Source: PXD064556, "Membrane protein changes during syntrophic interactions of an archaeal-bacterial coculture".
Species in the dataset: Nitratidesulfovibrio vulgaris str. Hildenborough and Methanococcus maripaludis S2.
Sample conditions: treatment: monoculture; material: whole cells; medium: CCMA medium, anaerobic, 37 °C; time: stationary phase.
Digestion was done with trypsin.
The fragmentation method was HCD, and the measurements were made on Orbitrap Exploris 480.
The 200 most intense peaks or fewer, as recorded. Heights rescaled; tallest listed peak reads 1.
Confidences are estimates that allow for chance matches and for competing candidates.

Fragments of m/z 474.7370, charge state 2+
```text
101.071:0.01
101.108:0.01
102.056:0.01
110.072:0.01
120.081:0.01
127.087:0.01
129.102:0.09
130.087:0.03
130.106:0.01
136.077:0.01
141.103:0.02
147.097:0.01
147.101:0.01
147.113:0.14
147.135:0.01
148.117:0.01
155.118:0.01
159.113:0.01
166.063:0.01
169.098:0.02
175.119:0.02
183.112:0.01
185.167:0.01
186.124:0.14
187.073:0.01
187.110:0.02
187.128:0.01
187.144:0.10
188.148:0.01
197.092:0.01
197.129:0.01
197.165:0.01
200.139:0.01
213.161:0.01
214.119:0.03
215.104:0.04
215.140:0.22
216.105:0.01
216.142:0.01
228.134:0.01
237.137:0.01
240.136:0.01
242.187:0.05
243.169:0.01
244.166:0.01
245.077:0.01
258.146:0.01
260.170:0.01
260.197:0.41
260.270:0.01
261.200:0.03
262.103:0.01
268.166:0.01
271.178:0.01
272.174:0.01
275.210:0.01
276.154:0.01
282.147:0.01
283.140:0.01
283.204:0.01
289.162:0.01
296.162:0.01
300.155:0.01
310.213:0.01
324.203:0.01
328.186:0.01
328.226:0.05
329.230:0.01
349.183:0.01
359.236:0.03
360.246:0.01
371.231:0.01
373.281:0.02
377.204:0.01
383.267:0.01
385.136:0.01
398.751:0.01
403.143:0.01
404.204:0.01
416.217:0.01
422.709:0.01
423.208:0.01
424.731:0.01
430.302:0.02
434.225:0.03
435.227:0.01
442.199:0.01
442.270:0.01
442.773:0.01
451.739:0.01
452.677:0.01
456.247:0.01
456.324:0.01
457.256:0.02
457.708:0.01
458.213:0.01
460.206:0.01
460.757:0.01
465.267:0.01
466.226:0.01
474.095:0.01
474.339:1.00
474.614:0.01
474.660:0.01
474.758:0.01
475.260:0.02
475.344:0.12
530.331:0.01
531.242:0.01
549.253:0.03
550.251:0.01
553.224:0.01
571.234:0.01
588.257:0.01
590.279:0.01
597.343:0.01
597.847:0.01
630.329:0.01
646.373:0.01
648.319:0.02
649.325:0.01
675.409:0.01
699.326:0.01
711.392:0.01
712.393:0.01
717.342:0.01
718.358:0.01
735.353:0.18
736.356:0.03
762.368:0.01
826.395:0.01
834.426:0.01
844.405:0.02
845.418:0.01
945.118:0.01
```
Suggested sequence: NVSVDGTEK (very strong)
Modified residues: none; Calculated monoisotopic mass: 947.4560 Da; Precursor mass error: +3.6 ppm; Matched intensity: 24%; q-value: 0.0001; From protein: A-type ATP synthase subunit C (atpC, Q6LYE9); Protein's organism: Methanococcus maripaludis; Residues the ladder does not order: none
Ions assigned: [(101.108, "imm K"), (102.056, "imm E"), (129.102, "y1-H2O"), (130.087, "y1-NH3"), (130.106, "y1-H2O isotope"), (147.113, "y1"), (148.117, "y1 isotope"), (186.124, "a2"), (187.128, "a2 isotope"), (197.092, "b2-NH3"), (214.119, "b2"), (258.146, "y2-H2O"), (276.154, "y2"), (283.140, "b3-H2O"), (377.204, "y3"), (416.217, "y4-H2O"), (434.225, "y4"), (435.227, "y4 isotope"), (466.226, "prec-NH3++"), (531.242, "y5-H2O"), (549.253, "y5"), (550.251, "y5 isotope"), (648.319, "y6"), (649.325, "y6 isotope"), (717.342, "y7-H2O"), (735.353, "y7"), (736.356, "y7 isotope"), (834.426, "y8")]